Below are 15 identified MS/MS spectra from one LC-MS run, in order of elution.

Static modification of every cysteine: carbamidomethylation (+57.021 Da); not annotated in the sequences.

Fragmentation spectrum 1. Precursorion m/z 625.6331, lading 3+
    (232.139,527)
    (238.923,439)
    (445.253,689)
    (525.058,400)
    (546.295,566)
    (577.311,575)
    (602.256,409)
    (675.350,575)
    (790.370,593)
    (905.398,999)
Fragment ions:
  232.139 y2
  445.253 y4
  546.295 y5
  675.350 y6
  790.370 y7
  905.398 y8
Candidate: KKNLENNEDDETNVGR, 90%
Modified residues: none | Calculated monoisotopic mass: 1873.8766 Da | Precursor neutral mass: 1873.877 Da

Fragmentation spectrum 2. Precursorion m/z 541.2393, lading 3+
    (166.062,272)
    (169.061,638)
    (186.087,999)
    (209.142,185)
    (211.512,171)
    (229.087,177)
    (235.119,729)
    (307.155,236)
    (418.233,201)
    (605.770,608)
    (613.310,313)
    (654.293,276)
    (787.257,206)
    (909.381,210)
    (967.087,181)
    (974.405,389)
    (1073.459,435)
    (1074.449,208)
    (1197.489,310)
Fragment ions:
  169.061 b2-NH3
  186.087 b2
  235.119 internal-PH
  307.155 y5++
  605.770 y10++
  613.310 y5
  654.293 y11++
  974.405 y8
  1073.459 y9
Candidate: GQEPHVDDMHNNTK, 90%
Modified residues: none | Calculated monoisotopic mass: 1620.6951 Da | Precursor neutral mass: 1620.696 Da

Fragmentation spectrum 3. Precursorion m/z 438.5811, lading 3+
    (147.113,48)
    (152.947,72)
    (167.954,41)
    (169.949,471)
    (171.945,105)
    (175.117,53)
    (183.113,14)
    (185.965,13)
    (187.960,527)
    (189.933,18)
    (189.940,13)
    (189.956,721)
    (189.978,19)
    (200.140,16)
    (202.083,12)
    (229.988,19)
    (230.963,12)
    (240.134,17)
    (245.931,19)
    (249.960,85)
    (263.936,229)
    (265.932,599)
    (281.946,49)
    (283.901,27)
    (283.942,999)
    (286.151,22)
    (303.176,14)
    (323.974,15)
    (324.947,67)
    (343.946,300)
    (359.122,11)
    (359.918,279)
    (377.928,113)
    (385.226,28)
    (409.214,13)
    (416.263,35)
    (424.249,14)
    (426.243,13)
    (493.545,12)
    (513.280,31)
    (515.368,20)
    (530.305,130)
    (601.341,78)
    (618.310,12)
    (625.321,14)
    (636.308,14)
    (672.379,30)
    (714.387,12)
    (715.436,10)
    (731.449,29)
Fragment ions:
  175.117 y1
  240.134 b2-NH3
  286.151 y2-NH3
  303.176 y2
  416.263 y3
  424.249 b4-NH3
  513.280 y4-NH3
  530.305 y4
  601.341 y5
  625.321 b6-NH3
  672.379 y6
Candidate: QKALSNAANLQR, 90%
Modified residues: none | Calculated monoisotopic mass: 1312.7211 Da | Precursor neutral mass: 1312.721 Da

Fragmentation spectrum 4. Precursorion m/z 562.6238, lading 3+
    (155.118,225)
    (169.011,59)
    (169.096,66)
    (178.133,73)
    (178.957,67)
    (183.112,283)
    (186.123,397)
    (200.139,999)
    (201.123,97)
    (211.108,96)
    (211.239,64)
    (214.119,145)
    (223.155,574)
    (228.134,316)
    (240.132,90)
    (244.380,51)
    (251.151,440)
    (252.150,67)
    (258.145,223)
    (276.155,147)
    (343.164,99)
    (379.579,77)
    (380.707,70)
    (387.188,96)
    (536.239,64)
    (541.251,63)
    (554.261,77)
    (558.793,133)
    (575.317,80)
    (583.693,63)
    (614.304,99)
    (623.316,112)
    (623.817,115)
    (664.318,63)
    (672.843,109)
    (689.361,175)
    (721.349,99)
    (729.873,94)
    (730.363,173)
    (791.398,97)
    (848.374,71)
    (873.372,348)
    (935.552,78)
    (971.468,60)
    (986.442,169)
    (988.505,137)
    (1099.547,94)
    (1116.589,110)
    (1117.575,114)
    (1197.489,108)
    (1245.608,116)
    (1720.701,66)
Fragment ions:
  200.139 a2
  211.108 b2-NH3
  228.134 b2
  343.164 internal-NVE
  558.793 y11++
  575.317 y5
  614.304 y12-H2O++
  623.316 y12++
  623.817 y12++ M+1
  672.843 y13++
  689.361 y6
  721.349 y14-NH3++
  729.873 y14++
  988.505 y9
  1099.547 y11-NH3
  1116.589 y11
  1245.608 y12
Candidate: NLNVEGAGNKNSNNLK, 90%
Modified residues: none | Calculated monoisotopic mass: 1684.8493 Da | Precursor neutral mass: 1684.850 Da

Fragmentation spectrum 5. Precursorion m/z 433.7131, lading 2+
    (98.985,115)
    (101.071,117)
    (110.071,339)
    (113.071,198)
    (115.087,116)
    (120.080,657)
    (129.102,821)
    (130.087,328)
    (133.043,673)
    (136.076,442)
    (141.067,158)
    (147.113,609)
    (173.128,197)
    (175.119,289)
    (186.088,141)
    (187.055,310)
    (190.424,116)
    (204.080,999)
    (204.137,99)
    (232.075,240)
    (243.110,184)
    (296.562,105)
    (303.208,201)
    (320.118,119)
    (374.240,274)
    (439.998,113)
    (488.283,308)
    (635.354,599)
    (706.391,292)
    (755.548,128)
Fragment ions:
  120.080 imm(F)
  129.102 y1-H2O
  130.087 y1-NH3
  133.043 a1
  147.113 y1
  186.088 internal-NA
  204.080 a2
  232.075 b2
  243.110 internal-NAG
  374.240 y4
  488.283 y5
  635.354 y6
  706.391 y7
Candidate: CAFNAGVK, 99%
Modified residues: only the fixed ones | Calculated monoisotopic mass: 865.4116 Da | Precursor neutral mass: 865.412 Da

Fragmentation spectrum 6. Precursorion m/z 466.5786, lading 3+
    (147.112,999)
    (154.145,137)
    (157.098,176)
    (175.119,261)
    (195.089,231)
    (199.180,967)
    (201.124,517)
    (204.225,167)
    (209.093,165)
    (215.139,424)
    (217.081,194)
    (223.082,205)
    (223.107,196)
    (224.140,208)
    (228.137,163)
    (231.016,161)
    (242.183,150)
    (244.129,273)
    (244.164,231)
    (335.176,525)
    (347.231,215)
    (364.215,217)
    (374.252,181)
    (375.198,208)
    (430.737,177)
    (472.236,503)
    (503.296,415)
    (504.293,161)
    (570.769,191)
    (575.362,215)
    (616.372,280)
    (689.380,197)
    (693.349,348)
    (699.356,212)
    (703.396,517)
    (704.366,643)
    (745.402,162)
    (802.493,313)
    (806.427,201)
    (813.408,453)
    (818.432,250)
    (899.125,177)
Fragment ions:
  147.112 y1
  242.183 b2
  335.176 y3
  472.236 b4
  699.356 b6
  813.408 b7
Candidate: IKDDLNNIHGMK, 99%
Modified residues: none | Calculated monoisotopic mass: 1396.7133 Da | Precursor neutral mass: 1396.714 Da

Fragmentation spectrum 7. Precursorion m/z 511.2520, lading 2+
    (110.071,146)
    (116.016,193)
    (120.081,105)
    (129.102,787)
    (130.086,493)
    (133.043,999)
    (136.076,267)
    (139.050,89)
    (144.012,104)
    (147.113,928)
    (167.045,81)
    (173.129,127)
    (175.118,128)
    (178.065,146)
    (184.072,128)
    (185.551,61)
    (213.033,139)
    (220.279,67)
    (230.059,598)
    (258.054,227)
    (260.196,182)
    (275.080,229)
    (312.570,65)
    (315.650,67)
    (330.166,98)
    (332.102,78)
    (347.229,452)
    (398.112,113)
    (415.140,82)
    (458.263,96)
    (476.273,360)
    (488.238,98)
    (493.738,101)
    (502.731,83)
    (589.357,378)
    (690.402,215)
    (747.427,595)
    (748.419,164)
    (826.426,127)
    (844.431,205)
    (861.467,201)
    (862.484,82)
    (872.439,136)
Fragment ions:
  129.102 y1-H2O
  130.086 y1-NH3
  133.043 a1
  147.113 y1
  258.054 b2-NH3
  260.196 y2
  275.080 b2
  330.166 internal-LES
  332.102 b3
  347.229 y3
  415.140 b4-H2O
  458.263 y4-H2O
  476.273 y4
  589.357 y5
  690.402 y6
  747.427 y7
  844.431 y8-NH3
  861.467 y8
Candidate: CNGTLESIK, 99%
Modified residues: only the fixed ones | Calculated monoisotopic mass: 1020.4910 Da | Precursor neutral mass: 1020.489 Da

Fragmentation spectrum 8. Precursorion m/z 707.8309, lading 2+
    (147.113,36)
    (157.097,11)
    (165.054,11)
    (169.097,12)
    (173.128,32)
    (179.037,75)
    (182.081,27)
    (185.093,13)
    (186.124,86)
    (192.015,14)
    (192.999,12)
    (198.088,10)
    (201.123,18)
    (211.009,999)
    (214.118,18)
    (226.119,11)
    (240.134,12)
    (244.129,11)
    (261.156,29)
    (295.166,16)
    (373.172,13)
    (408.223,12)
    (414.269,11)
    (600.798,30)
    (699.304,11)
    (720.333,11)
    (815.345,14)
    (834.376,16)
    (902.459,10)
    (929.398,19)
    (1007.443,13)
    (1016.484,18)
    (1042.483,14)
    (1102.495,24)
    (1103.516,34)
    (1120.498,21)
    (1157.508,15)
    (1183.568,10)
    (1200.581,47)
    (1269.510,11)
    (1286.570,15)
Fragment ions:
  147.113 y1
  240.134 b2-H2O
  244.129 y2-NH3
  261.156 y2
  373.172 b3
  408.223 y3
  699.304 precursor-NH3++
  815.345 y6
  929.398 y7
  1007.443 b8
  1042.483 y8
  1157.508 y9
  1269.510 y10-NH3
  1286.570 y10
Candidate: KEDINYEDFNK, 90%
Modified residues: none | Calculated monoisotopic mass: 1413.6412 Da | Precursor neutral mass: 1413.647 Da

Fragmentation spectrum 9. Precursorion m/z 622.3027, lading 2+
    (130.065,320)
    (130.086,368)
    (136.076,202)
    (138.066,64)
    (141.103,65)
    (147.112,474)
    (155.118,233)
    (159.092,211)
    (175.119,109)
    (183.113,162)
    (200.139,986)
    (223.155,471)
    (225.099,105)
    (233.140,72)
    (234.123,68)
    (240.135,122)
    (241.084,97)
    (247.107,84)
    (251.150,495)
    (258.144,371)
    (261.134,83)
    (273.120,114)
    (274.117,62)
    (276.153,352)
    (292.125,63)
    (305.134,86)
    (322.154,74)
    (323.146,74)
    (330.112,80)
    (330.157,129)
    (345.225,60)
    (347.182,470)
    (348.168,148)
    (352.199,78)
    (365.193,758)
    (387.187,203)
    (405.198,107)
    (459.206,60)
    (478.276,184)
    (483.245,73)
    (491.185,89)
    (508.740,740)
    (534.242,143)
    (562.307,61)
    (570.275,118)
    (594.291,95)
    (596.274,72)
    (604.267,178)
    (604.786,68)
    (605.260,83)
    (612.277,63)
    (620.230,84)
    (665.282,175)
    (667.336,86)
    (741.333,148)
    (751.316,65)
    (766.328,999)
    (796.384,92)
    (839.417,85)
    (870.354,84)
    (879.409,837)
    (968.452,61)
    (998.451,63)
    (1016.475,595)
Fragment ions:
  130.086 y1-NH3
  147.112 y1
  200.139 a2
  223.155 internal-IH-CO
  251.150 internal-IH
  258.144 y2-H2O
  276.153 y2
  347.182 b3-H2O
  348.168 b3-NH3
  352.199 internal-HIT
  365.193 b3
  387.187 y3-H2O
  405.198 y3
  478.276 b4
  491.185 internal-TMEE
  508.740 y8++
  534.242 y4
  562.307 b5-NH3
  665.282 y5
  766.328 y6
  839.417 b7
  879.409 y7
  968.452 b8
  998.451 y8-H2O
  1016.475 y8
Candidate: NIHITMEEEK, 99%
Modified residues: none | Calculated monoisotopic mass: 1242.5914 Da | Precursor neutral mass: 1242.591 Da

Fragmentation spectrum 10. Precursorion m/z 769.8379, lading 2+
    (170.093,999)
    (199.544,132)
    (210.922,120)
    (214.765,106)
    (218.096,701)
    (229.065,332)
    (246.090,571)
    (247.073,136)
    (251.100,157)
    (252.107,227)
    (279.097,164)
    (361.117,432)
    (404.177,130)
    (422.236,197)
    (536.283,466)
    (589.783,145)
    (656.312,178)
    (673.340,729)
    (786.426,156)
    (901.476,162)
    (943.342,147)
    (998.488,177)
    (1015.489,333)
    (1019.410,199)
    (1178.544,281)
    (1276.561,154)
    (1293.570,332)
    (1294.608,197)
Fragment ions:
  218.096 a2
  229.065 b2-NH3
  246.090 b2
  247.073 internal-MD
  251.100 internal-DY-CO
  252.107 internal-HN
  279.097 internal-DY
  361.117 b3
  422.236 y3
  536.283 y4
  589.783 y9++
  656.312 y5-NH3
  673.340 y5
  786.426 y6
  1015.489 y8
  1178.544 y9
  1276.561 y10-NH3
  1293.570 y10
Candidate: NMDYNDIHNFQK, 99%
Modified residues: none | Calculated monoisotopic mass: 1537.6620 Da | Precursor neutral mass: 1537.661 Da

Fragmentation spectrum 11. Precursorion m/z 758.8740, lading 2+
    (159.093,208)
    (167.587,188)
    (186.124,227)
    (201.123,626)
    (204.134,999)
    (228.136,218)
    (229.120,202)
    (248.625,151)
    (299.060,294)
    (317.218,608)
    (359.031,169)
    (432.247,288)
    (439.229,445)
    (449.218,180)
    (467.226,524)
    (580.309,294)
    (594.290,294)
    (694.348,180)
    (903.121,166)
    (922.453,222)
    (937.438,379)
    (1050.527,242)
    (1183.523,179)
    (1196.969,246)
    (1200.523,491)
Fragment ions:
  186.124 y2-H2O
  201.123 a2
  204.134 y2
  228.136 internal-IN
  229.120 b2
  317.218 y3
  432.247 y4
  439.229 a4
  449.218 b4-H2O
  467.226 b4
  580.309 b5
  594.290 y10++
  694.348 b6
  922.453 b8
  937.438 y8
  1050.527 y9
  1183.523 b10-NH3
  1200.523 b10
Candidate: DITHINNNYDIGK, 99%
Modified residues: none | Calculated monoisotopic mass: 1515.7318 Da | Precursor neutral mass: 1515.733 Da

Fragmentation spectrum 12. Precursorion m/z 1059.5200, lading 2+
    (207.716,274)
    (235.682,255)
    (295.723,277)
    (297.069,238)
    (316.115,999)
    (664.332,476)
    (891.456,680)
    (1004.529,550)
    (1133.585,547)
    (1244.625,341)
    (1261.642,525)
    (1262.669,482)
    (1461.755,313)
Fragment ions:
  316.115 b3
  664.332 y6
  891.456 y8
  1133.585 y10
  1244.625 y11-NH3
  1261.642 y11
  1461.755 y13
Candidate: AEDLNNSIQELNINNTSTK, 90%
Modified residues: none | Calculated monoisotopic mass: 2117.0237 Da | Precursor neutral mass: 2117.025 Da

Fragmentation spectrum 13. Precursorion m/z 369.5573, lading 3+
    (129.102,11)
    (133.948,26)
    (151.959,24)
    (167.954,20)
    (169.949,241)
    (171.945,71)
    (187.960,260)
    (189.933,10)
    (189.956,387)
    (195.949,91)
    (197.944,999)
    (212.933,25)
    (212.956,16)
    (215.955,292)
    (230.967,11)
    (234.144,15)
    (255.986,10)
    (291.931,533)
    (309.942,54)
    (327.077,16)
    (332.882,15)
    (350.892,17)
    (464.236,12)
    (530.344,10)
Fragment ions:
  129.102 y1-H2O
  234.144 y2
  464.236 y4
  530.344 b4
Candidate: FRLILTESK, 90%
Modified residues: none | Calculated monoisotopic mass: 1105.6495 Da | Precursor neutral mass: 1105.650 Da

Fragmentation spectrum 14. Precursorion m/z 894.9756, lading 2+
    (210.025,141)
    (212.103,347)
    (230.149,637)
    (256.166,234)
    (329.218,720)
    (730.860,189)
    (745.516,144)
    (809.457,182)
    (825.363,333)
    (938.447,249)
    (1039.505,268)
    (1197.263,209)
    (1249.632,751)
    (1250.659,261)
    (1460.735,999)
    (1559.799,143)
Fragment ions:
  212.103 internal-PN
  230.149 b2
  329.218 b3
  730.860 y13++
  825.363 y7
  938.447 y8
  1039.505 y9
  1249.632 y11
  1460.735 y13
  1559.799 y14
Candidate: TKVPNPLTISTTEMEK, 90%
Modified residues: none | Calculated monoisotopic mass: 1787.9339 Da | Precursor neutral mass: 1787.937 Da

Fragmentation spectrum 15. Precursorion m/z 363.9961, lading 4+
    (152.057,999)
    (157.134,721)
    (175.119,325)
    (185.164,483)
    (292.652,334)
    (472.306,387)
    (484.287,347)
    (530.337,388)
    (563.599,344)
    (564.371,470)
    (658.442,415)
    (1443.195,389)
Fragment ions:
  175.119 y1
  185.164 a2
  472.306 y9++
  530.337 y5
  564.371 y11++
  658.442 y6
Candidate: VIIALTAIKGIGKR, 90%
Modified residues: none | Calculated monoisotopic mass: 1451.9552 Da | Precursor neutral mass: 1451.955 Da

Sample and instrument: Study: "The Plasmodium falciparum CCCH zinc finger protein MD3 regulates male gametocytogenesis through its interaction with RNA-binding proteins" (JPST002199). The study asks how the CCCH zinc finger protein MD3 controls male gametocyte development in Plasmodium falciparum. Proximity labelling (BioID) of MD3 in gametocytes, followed by mass spectrometry of the biotinylated proteins, was used to map its interaction network. BioID proximity labelling in gametocytes, streptavidin enrichment of biotinylated proteins, then LC-MS/MS proteomics. Sample details: organism: Plasmodium falciparum. The enzyme used for digestion was trypsin. Fragmentation technique: HCD.